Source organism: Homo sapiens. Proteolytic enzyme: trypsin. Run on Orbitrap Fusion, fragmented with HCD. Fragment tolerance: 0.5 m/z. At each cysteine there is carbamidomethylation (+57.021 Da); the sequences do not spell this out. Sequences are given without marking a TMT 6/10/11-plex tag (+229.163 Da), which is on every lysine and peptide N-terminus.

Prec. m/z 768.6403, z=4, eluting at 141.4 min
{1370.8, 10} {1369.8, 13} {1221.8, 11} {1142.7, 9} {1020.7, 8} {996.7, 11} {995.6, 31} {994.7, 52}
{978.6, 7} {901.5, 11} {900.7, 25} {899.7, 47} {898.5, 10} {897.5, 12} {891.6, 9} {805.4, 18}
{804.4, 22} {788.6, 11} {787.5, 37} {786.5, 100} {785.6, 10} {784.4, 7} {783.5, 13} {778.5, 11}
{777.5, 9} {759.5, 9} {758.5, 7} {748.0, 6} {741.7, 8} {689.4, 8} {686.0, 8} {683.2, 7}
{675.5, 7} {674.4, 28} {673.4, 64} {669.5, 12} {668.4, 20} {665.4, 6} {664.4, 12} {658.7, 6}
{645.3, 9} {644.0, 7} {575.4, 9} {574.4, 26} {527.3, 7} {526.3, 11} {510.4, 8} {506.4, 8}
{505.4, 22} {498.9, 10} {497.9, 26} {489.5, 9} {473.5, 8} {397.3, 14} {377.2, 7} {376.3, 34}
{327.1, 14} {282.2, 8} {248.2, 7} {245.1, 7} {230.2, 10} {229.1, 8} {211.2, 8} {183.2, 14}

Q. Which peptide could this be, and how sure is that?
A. SAGEVLIPLADEYDPMFPNDYEK
Posterior probability: 99%

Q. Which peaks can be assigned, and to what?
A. y1 376.3, y1 13C 377.2, y6++ 497.9, y2 505.4, y2 13C 506.4, b4 574.4, b4 13C 575.4, y3 668.4, b5 673.4, b5 13C 674.4, a6 758.5, y4 783.5, y4 13C 784.4, b13-H2O++ 785.6, b6 786.5, b6 13C 787.5, b15-H2O++ 891.6, y5 897.5, b7 899.7, b8-H2O 978.6, y6 994.7, y6 13C 995.6, y9 1369.8, y9 13C 1370.8

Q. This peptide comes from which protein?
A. Splicing factor 45 (RBM17, Q96I25), residues 88 to 110.

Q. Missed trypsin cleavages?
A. It has none.